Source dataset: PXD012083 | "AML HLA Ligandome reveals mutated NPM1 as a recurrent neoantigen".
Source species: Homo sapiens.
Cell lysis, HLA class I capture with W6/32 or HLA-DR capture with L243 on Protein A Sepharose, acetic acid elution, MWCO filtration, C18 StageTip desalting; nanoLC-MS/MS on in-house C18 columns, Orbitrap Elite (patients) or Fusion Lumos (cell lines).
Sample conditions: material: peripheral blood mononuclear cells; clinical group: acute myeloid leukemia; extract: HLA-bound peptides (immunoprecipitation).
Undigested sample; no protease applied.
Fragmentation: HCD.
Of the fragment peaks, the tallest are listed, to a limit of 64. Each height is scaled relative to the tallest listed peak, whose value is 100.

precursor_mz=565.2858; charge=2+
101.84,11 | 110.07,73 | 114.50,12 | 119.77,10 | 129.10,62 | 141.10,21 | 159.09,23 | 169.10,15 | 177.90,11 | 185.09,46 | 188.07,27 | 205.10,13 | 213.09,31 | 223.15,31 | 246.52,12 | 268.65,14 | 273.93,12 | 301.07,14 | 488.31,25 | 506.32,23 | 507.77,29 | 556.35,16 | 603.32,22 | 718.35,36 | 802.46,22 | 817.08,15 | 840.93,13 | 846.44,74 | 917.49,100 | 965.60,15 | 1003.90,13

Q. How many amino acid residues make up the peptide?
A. It has 9 residues.

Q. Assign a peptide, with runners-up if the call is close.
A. DPAKDRELW
Probability correct: 0.99

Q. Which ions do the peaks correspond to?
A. y_1 (205.10) | y_4 (603.32) | y_5 (718.35) | y_6 (846.44) | y_7 (917.49) | y_8++ (507.77) | b_2 (213.09) | a_2 (185.09) | int. PA-CO (141.10) | int. PA (169.10) | W immonium (159.09)

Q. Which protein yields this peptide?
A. Growth arrest-specific protein 7 (GAS7, O60861), residues 452 to 460.

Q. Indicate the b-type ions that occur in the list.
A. b2.